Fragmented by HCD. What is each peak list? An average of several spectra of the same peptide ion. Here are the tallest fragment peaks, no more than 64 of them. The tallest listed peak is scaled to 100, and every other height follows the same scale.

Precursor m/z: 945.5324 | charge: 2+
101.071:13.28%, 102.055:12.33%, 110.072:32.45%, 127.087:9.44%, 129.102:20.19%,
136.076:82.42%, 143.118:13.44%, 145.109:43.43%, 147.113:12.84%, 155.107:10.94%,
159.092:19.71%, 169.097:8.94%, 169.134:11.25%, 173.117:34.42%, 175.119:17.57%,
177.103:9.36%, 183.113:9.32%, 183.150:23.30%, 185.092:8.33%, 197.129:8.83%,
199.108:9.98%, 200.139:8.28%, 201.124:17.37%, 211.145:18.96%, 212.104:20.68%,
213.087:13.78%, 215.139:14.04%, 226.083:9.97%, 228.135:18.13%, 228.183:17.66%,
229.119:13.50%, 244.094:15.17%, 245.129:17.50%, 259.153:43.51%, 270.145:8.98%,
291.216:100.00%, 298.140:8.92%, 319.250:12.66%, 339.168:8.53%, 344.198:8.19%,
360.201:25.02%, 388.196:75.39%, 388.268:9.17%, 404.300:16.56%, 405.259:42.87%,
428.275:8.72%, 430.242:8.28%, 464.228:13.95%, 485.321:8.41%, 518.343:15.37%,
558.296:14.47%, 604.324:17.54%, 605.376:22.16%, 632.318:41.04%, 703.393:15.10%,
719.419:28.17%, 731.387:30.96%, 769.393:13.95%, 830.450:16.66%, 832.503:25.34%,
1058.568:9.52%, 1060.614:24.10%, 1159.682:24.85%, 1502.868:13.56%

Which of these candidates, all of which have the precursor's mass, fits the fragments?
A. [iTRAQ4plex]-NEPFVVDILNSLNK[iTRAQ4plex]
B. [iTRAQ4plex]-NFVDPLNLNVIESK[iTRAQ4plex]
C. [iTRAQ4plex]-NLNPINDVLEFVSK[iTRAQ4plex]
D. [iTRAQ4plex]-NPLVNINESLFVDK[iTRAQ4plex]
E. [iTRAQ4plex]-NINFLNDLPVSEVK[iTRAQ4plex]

Answer: A
Count the b and y ions that match: 15 for A, 5 for B, 2 for C, 2 for D and 2 for E.

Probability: 99%
Peak assignments: 291.216: y1, 388.196: b2, 259.153: b1, 145.109: tag ion, 405.259: y2, 632.318: b4, 731.387: b5, 719.419: y5, 832.503: y6, 360.201: a2, 1159.682: y9, 1060.614: y8, 605.376: y4, 228.135: internal-LN, 604.324: a4, 245.129: internal-PF, 201.124: internal-SL, 830.450: b6, 518.343: y3, 703.393: a5, 558.296: internal-PFVVD, 1502.868: y12, 229.119: internal-DI, 102.055: imm. E, 1058.568: b8, 183.113: internal-SL-18, 200.139: internal-LN-28, 344.198: internal-PFV